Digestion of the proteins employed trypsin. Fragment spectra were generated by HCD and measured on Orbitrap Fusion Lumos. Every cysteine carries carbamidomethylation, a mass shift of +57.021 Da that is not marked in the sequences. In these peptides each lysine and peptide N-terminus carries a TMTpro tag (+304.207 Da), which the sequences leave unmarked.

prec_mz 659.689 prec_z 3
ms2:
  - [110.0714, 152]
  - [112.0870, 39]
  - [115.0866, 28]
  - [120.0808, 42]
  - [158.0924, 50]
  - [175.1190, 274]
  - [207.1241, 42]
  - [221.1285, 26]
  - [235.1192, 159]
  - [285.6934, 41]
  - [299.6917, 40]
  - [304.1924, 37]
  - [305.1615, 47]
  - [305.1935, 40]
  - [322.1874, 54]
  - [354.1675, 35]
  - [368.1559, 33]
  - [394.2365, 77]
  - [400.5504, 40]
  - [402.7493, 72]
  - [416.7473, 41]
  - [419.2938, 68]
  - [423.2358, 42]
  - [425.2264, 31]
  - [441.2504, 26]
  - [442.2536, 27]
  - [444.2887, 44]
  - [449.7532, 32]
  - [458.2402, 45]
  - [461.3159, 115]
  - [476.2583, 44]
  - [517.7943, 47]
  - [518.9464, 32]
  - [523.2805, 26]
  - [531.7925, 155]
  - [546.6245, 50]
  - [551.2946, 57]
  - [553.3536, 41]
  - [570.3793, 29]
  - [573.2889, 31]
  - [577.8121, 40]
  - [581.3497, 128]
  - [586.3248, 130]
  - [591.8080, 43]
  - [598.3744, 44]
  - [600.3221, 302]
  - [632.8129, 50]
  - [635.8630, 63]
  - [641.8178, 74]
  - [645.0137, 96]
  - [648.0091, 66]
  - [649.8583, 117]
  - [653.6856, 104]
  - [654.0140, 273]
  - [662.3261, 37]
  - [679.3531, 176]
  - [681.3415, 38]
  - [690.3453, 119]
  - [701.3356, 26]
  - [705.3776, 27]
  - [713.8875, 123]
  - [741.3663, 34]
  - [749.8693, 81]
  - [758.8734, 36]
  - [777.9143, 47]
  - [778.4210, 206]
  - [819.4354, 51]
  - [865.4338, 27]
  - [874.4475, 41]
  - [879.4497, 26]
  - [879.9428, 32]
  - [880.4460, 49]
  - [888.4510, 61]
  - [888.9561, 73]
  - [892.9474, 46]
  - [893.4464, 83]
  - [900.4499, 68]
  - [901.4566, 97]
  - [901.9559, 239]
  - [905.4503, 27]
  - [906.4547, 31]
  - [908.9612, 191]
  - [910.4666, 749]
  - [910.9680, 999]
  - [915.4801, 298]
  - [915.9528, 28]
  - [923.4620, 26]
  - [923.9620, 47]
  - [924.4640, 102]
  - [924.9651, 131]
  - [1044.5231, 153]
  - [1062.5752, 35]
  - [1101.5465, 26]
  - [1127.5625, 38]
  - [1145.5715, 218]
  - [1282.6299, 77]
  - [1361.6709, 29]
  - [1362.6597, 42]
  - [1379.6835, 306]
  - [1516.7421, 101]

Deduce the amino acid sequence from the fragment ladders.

In neutral form, the 3+ precursor at m/z 659.689 has a mass of 1976.045 Da.

Series: y; read from: C-terminus; start: water plus a proton (19.018):
y1 175.1190: +156.1012 = R
y2 322.1874: +147.0684 = F
y3 423.2358: +101.0484 = T
y4 551.2946: +128.0588 = Q
y5 679.3531: +128.0585 = Q
y6 778.4210: +99.0679 = V
y7 915.4801: +137.0591 = H
y8 1044.5231: +129.0430 = E
y9 1145.5715: +101.0484 = T
y10 1282.6299: +137.0584 = H
y11 1379.6835: +97.0536 = P
y12 1516.7421: +137.0586 = H
The last y ion falls 460.31 short of MH+, which corresponds to R with the terminal +304.21

The b ions, taken from the N-terminus, build up from a proton (1.007):
b1 461.3159: +460.3086 = R with the terminal +304.21
b2 598.3744: +137.0585 = H
b ion 1062.5752: +464.2008 = a gap that this step does not resolve

matched_peptide = RHPHTEHVQQTFR; calculated_mass = 1976.041 Da.

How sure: near certain
Marked peaks: immonium H (110.0714); immonium R-NH3 (112.0870); immonium F (120.0808); y1-NH3 (158.0924); y1 (175.1190); internal-HP-CO (207.1241); internal-HP (235.1192); b2++ (299.6917); y2-NH3 (305.1615); y2 (322.1874); internal-HTE (368.1559); b4++ (416.7473); y3 (423.2358); y7++ (458.2402); b1 (461.3159); b6-NH3++ (523.2805); b6++ (531.7925); y4 (551.2946); a2 (570.3793); y9++ (573.2889); b2-NH3 (581.3497); b7-NH3++ (591.8080); b2 (598.3744); b7++ (600.3221); y10-H2O++ (632.8129); y10++ (641.8178); b8++ (649.8583); p-H2O+++ (653.6856); p-NH3+++ (654.0140); y5-NH3 (662.3261); y5 (679.3531); y11-H2O++ (681.3415); y11++ (690.3453); internal-PHTEHV (701.3356); b9-NH3++ (705.3776); b9++ (713.8875); y12-H2O++ (749.8693); y12++ (758.8734); b10++ (777.9143); y6 (778.4210); b11-H2O++ (819.4354); y7 (915.4801); y8 (1044.5231); b6 (1062.5752); y9-H2O (1127.5625); y9 (1145.5715); y10 (1282.6299); y11-H2O (1361.6709); y11-NH3 (1362.6597); y11 (1379.6835); y12 (1516.7421)